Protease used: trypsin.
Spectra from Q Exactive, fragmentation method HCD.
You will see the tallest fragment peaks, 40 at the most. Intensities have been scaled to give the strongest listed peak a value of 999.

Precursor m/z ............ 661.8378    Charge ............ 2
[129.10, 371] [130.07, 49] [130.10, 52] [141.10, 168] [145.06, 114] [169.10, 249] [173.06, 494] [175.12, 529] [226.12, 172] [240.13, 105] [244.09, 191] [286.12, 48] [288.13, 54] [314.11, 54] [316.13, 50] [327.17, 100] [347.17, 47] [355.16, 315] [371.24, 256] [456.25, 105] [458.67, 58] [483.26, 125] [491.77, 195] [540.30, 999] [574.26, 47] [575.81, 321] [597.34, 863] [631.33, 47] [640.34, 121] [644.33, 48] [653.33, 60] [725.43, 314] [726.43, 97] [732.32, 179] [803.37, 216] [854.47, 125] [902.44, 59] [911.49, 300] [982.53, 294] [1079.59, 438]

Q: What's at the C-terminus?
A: Arginine [R].

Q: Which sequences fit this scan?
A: (+43.01)-EAPAGEKPEPVR
Certainty: high, 90%

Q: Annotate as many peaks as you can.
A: 175.12 [y1]; 371.24 [y3]; 597.34 [y5]; 725.43 [y6]; 854.47 [y7]; 911.49 [y8]; 456.25 [y8^2+]; 982.53 [y9]; 491.77 [y9^2+]; 1079.59 [y10]; 540.30 [y10^2+]; 575.81 [y11^2+]; 173.06 [b1]; 244.09 [b2]; 483.26 [y4-NH3]; 355.16 [b7-NH3^2+]; 145.06 [a1]; 653.33 [prec-NH3^2+]; 141.10 [int. AP-CO]; 169.10 [int. AP]; 226.12 [int. PAG]; 240.13 [int. APA]

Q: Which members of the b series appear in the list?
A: b1 and b2.

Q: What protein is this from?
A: Small ribosomal subunit protein uS19x (RPS15D, Q9FY64), residues 73 to 84 (shared; other genes: 3).